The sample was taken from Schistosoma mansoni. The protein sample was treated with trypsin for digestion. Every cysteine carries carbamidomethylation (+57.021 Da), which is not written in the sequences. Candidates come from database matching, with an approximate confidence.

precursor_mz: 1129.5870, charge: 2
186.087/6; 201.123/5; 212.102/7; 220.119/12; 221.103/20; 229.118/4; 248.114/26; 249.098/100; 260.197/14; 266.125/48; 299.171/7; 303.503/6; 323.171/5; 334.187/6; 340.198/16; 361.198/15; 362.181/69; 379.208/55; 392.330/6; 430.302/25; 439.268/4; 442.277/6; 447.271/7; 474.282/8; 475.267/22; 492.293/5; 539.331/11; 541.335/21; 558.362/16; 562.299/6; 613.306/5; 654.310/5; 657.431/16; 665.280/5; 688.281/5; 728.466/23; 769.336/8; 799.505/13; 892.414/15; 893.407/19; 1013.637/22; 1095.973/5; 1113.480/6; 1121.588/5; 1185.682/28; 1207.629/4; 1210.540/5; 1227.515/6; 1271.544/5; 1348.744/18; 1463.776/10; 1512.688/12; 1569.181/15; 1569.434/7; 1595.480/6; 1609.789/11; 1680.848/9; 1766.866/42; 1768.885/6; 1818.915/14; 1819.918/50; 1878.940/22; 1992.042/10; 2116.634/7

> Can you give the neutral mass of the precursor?
2257.159 Da, calculated as (m/z − 1.00728) × 2.

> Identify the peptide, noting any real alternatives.
- QHLLSSEDYGDTLAAVQGLLK - 0.99

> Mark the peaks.
249.098 is b2-17 | 362.181 is b3-17 | 379.208 is b3 | 266.125 is b2 | 1766.866 is y17 | 1185.682 is y12 | 248.114 is b2-18 | 430.302 is y4 | 728.466 is y7 | 475.267 is b4-17 | 1013.637 is y10 | 541.335 is y5-17 | 893.407 is b8-17 | 1348.744 is y13 | 657.431 is y6 | 558.362 is y5 | 892.414 is b8-18 | 361.198 is b3-18 | 260.197 is y2 | 799.505 is y8 | 1512.688 is b14-18 | 1463.776 is y14 | 474.282 is b4-18 | 299.171 is AVQ internal | 562.299 is b5-17 | 1227.515 is b11-18 | 186.087 is QG internal | 1113.480 is b10-17 | 492.293 is b4 | 201.123 is LS internal | 665.280 is b12-17^2+

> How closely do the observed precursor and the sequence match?
Since the calculated m/z is 1129.5868, the error works out to +0.2 ppm.

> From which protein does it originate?
Spectrin alpha chain (A0A5K4F8H0), residues 1837 to 1857.